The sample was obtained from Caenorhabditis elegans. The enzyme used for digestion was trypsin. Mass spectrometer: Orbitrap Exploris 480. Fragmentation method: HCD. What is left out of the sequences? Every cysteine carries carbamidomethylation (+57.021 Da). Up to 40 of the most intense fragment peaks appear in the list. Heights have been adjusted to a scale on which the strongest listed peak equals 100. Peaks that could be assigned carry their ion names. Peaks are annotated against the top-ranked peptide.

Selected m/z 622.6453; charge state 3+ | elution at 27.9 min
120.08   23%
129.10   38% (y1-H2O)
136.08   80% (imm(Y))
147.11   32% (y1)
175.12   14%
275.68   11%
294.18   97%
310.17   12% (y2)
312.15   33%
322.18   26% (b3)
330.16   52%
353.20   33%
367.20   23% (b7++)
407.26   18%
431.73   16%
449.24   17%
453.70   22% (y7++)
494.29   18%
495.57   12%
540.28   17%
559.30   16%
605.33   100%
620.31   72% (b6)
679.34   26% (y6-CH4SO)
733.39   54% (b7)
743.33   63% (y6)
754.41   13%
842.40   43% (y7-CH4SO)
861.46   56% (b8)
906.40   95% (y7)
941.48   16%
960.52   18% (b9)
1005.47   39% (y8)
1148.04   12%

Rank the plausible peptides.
{"LAHPSNLQVYGM[+15.9949]TQYK": "confident, 99%"}

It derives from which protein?
2,3-bisphosphoglycerate-independent phosphoglycerate mutase (ipgm-1, G5EFZ1), residues 307 to 322.